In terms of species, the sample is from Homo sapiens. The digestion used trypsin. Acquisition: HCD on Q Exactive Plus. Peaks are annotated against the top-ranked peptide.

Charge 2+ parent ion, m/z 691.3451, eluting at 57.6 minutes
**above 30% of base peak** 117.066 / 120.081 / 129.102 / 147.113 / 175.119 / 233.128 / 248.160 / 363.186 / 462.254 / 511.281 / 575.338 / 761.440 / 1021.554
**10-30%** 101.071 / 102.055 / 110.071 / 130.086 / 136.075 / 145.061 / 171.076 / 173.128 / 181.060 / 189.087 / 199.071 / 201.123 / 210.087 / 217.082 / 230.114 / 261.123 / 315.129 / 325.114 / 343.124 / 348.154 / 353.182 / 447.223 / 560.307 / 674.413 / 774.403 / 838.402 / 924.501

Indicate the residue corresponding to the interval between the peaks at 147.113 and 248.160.
Gap: 101.047 | Match: threonine (T) | Residue mass: 101.048

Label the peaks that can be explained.
y1 +K at 147.11, y2 +T at 248.16, y3 +D at 363.19, y4 +V at 462.25, y5 +L at 575.34, y6 +V at 674.41, y7 +S at 761.44, y8 +Y at 924.50, y9 +P at 1021.55, y9(2+) at 511.28, b2 +ES at 217.08, y1-H2O at 129.10, y1-NH3 at 130.09, b2-H2O at 199.07, b4-H2O at 343.12, a1 at 102.06, a2 at 189.09, int. SG-CO at 117.07, int. SG at 145.06, int. PY-CO at 233.13, int. PY at 261.12, int. SPY at 348.15, int. PYSV at 447.22, int. PYSVL at 560.31, imm. Y at 136.08

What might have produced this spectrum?
ESGSPYSVLVDTK
How sure: 99%

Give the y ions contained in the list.
y1, y2, y3, y4, y5, y6, y7, y8 and y9.

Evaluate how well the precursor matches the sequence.
The computed m/z is 691.3459; the error is therefore -1.2 ppm.

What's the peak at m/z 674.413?
Assignment for m/z 674.413: y6, i.e. the last 6 residues (VLVDTK), charge 1+.

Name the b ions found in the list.
b2.